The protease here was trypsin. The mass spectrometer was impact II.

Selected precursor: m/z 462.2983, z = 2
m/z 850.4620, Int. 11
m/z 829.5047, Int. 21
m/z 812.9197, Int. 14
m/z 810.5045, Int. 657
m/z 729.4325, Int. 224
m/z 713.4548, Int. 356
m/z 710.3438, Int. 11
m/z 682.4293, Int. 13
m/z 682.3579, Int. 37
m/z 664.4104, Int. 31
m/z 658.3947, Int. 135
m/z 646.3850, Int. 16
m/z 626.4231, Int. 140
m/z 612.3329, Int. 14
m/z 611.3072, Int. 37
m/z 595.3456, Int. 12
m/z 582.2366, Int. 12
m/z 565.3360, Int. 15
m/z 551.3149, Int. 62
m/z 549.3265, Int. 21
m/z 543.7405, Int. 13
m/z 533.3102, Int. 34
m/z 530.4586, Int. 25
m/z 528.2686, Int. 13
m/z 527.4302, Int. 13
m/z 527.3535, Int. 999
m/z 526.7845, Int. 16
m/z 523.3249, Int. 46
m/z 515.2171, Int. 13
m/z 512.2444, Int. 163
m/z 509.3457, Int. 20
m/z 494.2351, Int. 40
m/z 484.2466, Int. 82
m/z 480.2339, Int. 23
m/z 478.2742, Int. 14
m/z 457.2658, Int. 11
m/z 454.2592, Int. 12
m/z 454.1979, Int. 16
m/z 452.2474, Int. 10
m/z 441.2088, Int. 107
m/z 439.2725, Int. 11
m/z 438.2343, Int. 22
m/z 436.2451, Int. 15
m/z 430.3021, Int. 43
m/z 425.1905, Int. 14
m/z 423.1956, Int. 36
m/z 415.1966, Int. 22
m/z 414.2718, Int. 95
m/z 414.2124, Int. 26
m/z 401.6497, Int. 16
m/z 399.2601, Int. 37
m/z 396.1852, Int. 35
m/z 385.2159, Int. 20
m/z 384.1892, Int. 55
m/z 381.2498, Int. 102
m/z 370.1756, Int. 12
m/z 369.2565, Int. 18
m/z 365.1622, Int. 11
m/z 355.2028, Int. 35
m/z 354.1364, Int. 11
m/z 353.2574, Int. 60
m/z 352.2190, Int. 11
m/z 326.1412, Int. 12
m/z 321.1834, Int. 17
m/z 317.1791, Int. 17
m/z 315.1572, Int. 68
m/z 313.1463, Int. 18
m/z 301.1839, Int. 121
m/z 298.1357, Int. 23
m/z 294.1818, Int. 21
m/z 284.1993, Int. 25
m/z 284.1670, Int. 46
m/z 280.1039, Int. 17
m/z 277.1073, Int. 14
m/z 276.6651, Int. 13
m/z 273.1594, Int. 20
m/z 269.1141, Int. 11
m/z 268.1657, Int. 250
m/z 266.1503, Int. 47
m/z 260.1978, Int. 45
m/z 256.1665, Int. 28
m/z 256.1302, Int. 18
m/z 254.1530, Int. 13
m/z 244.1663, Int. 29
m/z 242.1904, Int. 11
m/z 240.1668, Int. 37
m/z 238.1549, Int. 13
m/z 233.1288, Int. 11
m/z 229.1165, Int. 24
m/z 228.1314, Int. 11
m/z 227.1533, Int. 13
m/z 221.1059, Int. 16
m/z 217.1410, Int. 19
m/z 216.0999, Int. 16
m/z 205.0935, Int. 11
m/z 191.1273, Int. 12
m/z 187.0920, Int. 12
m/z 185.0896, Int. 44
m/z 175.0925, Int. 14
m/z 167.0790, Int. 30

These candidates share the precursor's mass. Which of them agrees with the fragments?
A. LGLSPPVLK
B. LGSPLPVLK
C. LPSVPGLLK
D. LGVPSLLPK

C

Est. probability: 0.99
Labelled peaks:
527.3535,y5
810.5045,y8
713.4548,y7
268.1657,internal PGL
626.4231,y6
381.2498,internal PGLL
551.3149,b6
523.3249,a6
260.1978,y2
430.3021,y4
533.3102,b6-H2O
664.4104,b7
284.1993,internal GLL
438.2343,internal PSVPG
646.3850,b7-H2O